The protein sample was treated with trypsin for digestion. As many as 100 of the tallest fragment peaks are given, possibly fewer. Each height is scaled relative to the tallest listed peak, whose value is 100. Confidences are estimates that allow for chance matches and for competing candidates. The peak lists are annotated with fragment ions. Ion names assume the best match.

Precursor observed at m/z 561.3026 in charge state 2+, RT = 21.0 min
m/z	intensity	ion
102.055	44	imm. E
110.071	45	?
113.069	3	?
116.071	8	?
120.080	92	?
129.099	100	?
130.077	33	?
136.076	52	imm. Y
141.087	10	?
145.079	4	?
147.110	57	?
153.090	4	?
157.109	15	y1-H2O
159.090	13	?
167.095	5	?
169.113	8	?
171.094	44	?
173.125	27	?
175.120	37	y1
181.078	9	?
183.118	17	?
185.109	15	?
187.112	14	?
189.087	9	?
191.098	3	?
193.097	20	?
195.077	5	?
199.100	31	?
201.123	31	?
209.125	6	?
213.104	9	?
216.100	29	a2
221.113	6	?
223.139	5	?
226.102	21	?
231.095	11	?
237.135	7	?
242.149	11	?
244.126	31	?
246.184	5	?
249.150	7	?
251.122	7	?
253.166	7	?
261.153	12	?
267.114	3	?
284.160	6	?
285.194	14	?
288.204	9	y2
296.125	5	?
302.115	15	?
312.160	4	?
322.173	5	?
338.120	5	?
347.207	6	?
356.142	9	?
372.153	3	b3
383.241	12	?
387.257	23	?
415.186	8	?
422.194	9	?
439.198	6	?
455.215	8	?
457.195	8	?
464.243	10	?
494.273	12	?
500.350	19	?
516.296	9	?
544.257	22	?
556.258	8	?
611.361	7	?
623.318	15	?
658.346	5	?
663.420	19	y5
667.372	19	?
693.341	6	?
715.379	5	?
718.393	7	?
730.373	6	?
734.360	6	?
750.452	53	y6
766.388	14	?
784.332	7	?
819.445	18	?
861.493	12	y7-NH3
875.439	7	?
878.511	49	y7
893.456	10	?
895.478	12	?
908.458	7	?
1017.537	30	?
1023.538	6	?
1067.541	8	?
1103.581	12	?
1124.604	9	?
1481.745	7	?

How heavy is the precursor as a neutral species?
1120.591 Da, obtained as 2 × (m/z − 1.00728).

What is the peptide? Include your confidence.
1) NEQSYIVIR (prob. 0.99)

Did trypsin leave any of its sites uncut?
No.

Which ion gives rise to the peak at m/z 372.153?
The peak at m/z 372.153 comes from b3, that is, the first 3 residues (NEQ), charge 1+.

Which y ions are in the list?
y1, y2, y5, y6 and y7.